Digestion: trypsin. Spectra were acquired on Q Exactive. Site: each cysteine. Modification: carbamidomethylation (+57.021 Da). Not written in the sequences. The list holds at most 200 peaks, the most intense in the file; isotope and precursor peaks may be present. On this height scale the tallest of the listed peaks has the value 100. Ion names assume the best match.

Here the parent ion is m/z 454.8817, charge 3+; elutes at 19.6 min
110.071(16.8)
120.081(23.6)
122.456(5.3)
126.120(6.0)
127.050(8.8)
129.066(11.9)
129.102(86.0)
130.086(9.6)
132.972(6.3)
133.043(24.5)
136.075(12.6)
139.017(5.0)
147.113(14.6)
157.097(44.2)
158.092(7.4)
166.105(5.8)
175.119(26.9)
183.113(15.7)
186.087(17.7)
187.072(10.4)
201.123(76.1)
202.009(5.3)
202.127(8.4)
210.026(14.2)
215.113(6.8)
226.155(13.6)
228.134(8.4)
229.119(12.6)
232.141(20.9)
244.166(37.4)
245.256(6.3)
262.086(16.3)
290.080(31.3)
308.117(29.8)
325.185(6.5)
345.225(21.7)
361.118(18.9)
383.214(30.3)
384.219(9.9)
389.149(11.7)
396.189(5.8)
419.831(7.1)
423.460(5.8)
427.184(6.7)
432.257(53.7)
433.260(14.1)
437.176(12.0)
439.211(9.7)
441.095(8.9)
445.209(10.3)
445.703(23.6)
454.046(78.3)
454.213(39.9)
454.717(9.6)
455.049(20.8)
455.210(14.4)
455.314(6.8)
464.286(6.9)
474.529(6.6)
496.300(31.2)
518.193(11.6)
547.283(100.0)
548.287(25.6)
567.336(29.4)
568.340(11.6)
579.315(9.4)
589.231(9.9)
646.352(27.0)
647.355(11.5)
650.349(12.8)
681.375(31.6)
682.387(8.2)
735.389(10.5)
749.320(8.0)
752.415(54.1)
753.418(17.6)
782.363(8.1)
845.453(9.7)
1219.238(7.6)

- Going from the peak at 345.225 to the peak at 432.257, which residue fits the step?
  The spacing of 87.032 matches serine (S), whose residue mass is 87.032.

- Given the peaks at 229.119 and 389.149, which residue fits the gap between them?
  Gap of 160.030 observed, consistent with residue mass 160.031 for cysteine (C) with carbamidomethylation.

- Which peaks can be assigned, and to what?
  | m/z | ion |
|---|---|
| 133.04 | immonium C(cam) |
| 158.09 | y1-NH3 |
| 175.12 | y1 |
| 201.12 | a2 |
| 202.13 | a2 iso1 |
| 215.11 | y2-NH3 |
| 229.12 | b2 |
| 232.14 | y2 |
| 345.23 | y3 |
| 361.12 | int CEA |
| 389.15 | b3 |
| 432.26 | y4 |
| 433.26 | y4 iso1 |
| 518.19 | b4 |
| 547.28 | y5 |
| 548.29 | y5 iso1 |
| 589.23 | b5 |
| 646.35 | y6 |
| 647.36 | y6 iso1 |
| 845.45 | y8 |

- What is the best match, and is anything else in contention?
  1. DICEAQVN[+0.9840]SLGR [very strong]

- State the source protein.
  Complement C3 (C3, Q2UVX4, Bos taurus), residues 1155 to 1166.

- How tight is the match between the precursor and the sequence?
  Theoretical m/z 454.8821; mass error -0.9 ppm.

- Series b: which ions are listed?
  b2, b3, b4 and b5.